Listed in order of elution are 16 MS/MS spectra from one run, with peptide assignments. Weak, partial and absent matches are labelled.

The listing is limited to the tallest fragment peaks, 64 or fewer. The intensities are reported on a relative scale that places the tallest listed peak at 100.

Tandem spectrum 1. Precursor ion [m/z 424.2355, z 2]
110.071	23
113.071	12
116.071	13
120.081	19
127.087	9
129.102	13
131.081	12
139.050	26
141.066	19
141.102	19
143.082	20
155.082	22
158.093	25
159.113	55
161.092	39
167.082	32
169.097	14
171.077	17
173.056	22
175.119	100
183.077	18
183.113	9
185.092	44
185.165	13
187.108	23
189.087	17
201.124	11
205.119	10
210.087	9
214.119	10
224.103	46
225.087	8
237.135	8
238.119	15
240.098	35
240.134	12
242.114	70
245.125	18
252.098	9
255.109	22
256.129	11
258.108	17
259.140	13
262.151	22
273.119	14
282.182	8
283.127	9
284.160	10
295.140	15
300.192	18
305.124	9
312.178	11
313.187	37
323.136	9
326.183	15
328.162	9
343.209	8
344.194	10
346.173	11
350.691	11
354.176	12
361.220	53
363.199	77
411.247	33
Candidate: unidentified

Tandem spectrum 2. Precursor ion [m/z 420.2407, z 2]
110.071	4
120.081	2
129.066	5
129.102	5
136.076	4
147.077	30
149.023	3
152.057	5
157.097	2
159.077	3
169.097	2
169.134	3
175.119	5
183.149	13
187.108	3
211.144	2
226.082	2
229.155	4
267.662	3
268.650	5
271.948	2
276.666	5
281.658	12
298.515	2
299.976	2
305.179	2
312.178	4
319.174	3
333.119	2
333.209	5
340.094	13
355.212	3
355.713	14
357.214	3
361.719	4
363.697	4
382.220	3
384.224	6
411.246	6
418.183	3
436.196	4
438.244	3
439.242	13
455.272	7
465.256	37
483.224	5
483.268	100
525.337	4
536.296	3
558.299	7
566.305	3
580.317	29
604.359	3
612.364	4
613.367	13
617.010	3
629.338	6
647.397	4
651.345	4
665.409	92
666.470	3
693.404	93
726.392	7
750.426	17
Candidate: RPAGTPIGA
Estimated confidence: highly likely
Error: +0.9 ppm; Explained intensity: 67%; Protein's organism: Homo sapiens
Annotation: y(2) = 147.077, y(4) = 357.214, b(4) = 382.220, b(5) = 483.268, b(6) = 580.317, b(7) = 693.404, b(8) = 750.426, y(2)-H2O = 129.066, b(5)-H2O = 465.256, b(6)-H2O++ = 281.658, a(5) = 455.272, a(7) = 665.409, int(GT) = 159.077, int(PA) = 169.097, int(PI-CO) = 183.149, int(PI) = 211.144

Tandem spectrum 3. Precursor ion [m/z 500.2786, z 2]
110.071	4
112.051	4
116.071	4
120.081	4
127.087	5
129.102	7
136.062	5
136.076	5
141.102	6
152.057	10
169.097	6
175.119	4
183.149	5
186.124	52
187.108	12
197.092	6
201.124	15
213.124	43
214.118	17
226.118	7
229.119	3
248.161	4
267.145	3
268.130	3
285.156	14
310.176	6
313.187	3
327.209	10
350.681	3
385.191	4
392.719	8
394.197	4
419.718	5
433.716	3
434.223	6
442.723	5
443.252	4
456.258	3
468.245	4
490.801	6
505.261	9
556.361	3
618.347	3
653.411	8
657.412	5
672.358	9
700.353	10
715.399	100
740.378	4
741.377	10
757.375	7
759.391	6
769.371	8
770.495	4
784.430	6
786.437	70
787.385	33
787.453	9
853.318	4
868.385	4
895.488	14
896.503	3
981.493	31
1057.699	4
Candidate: NVAPIAGETK
Estimated confidence: almost certain
Error: +3.0 ppm; Explained intensity: 46%; Protein's organism: Homo sapiens
Annotation: y(2) = 248.161, y(4) = 434.223, y(5) = 505.261, y(6) = 618.347, y(7) = 715.399, y(8) = 786.437, y(9)++ = 443.252, b(2) = 214.118, b(3) = 285.156, y(1)-H2O = 129.102, b(2)-NH3 = 197.092, b(3)-H2O = 267.145, b(3)-NH3 = 268.130, a(2) = 186.124, int(AP-CO) = 141.102, int(AP) = 169.097, int(PIAGE) = 468.245

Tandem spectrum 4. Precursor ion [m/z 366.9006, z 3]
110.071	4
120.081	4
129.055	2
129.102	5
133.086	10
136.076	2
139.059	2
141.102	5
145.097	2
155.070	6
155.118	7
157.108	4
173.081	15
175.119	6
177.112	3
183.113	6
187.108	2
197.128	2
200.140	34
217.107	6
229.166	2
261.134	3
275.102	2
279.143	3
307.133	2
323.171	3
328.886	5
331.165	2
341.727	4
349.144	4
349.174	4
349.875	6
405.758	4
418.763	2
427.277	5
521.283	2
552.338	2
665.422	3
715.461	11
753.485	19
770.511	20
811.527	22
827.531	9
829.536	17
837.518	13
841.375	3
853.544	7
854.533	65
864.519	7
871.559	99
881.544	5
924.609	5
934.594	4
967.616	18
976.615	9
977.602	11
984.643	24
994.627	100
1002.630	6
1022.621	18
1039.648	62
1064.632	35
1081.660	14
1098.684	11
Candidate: unidentified

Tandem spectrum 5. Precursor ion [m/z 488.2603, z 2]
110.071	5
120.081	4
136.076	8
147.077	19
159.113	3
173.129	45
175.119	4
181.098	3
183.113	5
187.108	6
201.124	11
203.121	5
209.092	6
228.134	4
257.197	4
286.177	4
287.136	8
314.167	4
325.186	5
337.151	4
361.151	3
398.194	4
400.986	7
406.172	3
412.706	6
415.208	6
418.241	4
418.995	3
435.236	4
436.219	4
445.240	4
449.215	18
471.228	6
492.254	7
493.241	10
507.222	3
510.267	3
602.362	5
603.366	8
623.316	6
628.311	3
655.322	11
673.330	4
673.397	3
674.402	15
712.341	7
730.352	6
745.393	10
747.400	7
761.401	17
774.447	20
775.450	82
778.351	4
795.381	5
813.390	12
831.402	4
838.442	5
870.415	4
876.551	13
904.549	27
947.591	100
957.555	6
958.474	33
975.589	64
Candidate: not identified

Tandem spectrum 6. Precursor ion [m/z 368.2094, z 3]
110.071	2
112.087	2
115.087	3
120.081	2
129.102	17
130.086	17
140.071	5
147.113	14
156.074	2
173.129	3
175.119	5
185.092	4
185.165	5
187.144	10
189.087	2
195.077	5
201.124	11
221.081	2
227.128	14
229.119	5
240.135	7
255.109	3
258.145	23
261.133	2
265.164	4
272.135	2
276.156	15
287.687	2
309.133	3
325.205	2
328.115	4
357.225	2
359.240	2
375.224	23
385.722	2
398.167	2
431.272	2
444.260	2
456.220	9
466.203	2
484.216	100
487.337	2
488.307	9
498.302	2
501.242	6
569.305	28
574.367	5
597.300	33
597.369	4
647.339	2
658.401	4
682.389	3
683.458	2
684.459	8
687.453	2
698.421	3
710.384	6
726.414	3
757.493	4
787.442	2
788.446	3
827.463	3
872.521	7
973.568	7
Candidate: ETDRILVEK
Estimated confidence: almost certain
Error: +3.1 ppm; Explained intensity: 62%; Protein's organism: Homo sapiens
Annotation: y(1) = 147.113, y(2) = 276.156, y(3) = 375.224, y(4) = 488.307, y(6) = 757.493, y(7) = 872.521, y(8) = 973.568, b(7) = 827.463, y(1)-H2O = 129.102, y(1)-NH3 = 130.086, y(2)-H2O = 258.145, b(3)-H2O = 328.115, b(4)-H2O = 484.216, b(5)-H2O = 597.300, b(6)-H2O = 710.384, int(VE-CO) = 201.124, int(VE) = 229.119, int(DR) = 272.135, int(DRIL) = 498.302, immonium R-NH3 = 112.087

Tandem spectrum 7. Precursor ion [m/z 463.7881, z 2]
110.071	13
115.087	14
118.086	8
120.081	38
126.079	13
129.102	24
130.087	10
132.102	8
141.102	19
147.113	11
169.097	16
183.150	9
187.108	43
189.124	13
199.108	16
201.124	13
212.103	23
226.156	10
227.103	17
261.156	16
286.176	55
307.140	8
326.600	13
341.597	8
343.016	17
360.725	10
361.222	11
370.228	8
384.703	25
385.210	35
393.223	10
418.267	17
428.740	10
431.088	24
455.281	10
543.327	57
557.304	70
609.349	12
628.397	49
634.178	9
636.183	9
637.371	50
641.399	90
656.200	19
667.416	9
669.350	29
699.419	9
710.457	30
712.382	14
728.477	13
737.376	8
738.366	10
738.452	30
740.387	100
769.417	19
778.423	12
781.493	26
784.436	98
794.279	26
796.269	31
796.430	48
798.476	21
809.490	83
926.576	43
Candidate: KPKSSLPAV
Estimated confidence: more likely than not
Annotation: y(1) = 118.086, y(2) = 189.124, y(3) = 286.176, y(8) = 798.476, b(2) = 226.156, b(6) = 641.399, b(7) = 738.452, b(8) = 809.490, b(7)-H2O++ = 360.725, a(7) = 710.457, a(8) = 781.493, int(SSLP) = 385.210

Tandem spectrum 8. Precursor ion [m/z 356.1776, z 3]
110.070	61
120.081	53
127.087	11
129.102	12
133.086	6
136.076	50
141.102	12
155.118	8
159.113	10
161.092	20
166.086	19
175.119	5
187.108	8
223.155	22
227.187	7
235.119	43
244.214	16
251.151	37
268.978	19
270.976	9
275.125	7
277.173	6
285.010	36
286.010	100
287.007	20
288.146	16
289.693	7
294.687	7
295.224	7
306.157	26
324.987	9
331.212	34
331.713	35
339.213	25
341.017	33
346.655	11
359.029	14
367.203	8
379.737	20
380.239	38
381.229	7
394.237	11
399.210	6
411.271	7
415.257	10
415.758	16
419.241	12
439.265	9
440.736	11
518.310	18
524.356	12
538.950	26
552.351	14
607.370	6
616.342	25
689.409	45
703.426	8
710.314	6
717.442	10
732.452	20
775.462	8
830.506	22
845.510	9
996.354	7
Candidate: unassigned

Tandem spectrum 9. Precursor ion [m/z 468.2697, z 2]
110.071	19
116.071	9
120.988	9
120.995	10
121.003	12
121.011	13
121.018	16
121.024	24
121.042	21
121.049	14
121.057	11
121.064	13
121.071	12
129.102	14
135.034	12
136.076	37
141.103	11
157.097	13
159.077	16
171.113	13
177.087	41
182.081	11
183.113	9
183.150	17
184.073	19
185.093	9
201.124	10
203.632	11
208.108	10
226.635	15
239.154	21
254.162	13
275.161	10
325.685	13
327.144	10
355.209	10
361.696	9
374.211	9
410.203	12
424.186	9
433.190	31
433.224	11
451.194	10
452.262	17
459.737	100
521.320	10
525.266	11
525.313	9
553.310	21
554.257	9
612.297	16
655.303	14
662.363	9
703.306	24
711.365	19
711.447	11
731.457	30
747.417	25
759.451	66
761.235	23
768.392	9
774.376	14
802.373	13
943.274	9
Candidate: unidentified

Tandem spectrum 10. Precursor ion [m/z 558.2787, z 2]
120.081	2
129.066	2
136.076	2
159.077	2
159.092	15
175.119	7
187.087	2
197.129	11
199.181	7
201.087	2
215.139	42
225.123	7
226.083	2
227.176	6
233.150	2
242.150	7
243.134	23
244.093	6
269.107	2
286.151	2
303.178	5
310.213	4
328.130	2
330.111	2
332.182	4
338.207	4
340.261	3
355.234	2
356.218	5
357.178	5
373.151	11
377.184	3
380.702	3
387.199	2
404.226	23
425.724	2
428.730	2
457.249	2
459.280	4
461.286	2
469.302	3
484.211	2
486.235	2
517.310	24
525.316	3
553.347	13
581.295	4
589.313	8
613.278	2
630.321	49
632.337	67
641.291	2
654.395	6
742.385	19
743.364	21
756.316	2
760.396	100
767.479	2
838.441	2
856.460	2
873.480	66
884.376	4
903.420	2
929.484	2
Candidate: unknown

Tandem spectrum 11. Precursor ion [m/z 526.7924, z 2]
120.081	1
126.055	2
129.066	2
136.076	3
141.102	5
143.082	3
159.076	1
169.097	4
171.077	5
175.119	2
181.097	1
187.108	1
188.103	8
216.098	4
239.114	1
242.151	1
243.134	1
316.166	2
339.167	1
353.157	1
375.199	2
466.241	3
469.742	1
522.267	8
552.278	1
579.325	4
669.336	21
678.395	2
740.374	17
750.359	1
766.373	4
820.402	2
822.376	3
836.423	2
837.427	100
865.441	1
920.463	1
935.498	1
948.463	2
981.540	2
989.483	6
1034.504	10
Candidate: APYFKGTAVV
Estimated confidence: about even
Annotation: y(9) = 981.540, b(2) = 169.097, b(8) = 836.423, b(9) = 935.498, a(2) = 141.102, immonium F = 120.081, immonium Y = 136.076
Likely interfering peptide: THNIIVNQL, 2+, precursor 526.30. Ions: b(2) = 239.114, b(3) = 353.157, b(4) = 466.241, b(5) = 579.325, b(6) = 678.395

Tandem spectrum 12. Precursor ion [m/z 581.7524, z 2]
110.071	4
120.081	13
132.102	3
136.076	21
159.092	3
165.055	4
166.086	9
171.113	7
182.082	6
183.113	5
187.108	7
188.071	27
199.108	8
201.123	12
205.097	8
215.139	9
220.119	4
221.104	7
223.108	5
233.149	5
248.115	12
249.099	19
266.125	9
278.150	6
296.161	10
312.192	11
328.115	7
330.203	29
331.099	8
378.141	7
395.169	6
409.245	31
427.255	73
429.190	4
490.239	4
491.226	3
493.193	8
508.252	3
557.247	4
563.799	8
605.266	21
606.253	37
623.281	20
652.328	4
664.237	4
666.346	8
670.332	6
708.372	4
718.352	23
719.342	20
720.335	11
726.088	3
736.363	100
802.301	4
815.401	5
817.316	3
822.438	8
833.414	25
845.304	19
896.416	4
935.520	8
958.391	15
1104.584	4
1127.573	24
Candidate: GHAEDYERW
Estimated confidence: about even
Annotation: y(1) = 205.097, y(3) = 490.239, b(3) = 266.125, b(4) = 395.169, b(7) = 802.301, b(8) = 958.391, b(3)-H2O = 248.115, immonium H = 110.071, immonium Y = 136.076, immonium W = 159.092

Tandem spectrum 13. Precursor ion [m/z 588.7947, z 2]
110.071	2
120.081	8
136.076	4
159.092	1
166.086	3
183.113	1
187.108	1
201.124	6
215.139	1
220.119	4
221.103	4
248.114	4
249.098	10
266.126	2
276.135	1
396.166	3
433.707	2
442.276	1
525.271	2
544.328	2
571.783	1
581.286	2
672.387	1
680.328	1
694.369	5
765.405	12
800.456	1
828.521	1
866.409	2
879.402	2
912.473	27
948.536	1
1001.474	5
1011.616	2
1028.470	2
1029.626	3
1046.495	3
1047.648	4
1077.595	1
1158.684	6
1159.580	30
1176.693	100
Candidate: no reliable match

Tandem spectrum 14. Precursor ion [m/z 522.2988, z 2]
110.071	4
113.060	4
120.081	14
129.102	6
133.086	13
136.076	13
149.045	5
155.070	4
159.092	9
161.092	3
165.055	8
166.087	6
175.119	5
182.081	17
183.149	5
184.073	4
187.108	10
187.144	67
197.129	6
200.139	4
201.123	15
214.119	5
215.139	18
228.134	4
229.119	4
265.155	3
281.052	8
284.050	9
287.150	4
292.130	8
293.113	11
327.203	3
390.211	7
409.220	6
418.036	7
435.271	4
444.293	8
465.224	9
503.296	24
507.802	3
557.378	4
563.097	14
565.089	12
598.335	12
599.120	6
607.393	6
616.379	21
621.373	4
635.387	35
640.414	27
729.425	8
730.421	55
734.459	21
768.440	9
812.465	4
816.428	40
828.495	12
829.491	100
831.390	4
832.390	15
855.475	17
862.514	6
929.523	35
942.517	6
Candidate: SALHIIVQY
Estimated confidence: about even
Annotation: y(1) = 182.081, b(4) = 409.220, b(6) = 635.387, b(7) = 734.459, b(8) = 862.514, y(2)-H2O = 292.130, y(2)-NH3 = 293.113, a(6) = 607.393, immonium H = 110.071, immonium Y = 136.076

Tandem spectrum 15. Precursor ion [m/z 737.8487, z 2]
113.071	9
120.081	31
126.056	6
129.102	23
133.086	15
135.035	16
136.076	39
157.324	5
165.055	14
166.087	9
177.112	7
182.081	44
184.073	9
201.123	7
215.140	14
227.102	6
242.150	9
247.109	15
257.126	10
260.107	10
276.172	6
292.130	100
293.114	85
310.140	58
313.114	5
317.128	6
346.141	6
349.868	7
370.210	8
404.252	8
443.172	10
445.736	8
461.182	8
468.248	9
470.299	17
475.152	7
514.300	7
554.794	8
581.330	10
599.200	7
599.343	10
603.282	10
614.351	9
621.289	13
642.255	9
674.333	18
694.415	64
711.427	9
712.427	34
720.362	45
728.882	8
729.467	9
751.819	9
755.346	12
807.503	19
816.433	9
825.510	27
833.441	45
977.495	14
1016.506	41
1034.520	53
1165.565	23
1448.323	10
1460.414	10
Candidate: none found

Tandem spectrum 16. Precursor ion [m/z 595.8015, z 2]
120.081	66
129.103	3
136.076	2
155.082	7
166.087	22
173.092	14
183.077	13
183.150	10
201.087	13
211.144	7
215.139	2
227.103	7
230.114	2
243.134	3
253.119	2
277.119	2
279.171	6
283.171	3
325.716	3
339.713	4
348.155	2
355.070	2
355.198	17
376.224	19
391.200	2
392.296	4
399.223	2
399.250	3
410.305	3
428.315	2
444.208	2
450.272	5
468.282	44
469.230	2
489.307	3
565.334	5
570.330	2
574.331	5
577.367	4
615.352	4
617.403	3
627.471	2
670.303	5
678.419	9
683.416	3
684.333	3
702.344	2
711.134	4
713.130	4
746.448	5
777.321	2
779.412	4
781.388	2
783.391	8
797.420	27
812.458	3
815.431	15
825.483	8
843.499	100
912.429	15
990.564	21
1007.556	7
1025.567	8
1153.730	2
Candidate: TQVDPEIELF
Estimated confidence: highly likely
Error: +1.5 ppm; Explained intensity: 22%; Protein's organism: Homo sapiens
Annotation: y(1) = 166.087, y(2) = 279.171, b(2) = 230.114, b(4) = 444.208, b(6) = 670.303, b(7) = 783.391, b(8) = 912.429, int(PEIE) = 469.230, immonium F = 120.081
Likely interfering peptide: EAFPEKIPLF, 2+, precursor 595.83. Ions: b(2) = 201.087, b(3) = 348.155, y(3) = 376.224, y(4) = 489.307, y(5) = 617.403, b(6) = 702.344, y(6) = 746.448, b(7) = 815.431, y(7) = 843.499, y(8) = 990.564, b(9) = 1025.567

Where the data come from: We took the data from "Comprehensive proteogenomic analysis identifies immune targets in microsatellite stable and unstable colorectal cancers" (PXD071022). Biological source: Homo sapiens. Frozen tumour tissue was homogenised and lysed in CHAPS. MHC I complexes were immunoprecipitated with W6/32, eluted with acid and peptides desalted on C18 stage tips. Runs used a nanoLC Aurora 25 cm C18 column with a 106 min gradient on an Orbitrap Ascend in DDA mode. Experimental condition: material: primary tumor tissue (colon); clinical group: colorectal adenocarcinoma; extract: HLA class I peptides (W6/32 immunoprecipitation). No digest: the peptides were measured without adding a protease. Acquisition instrument: Orbitrap Ascend.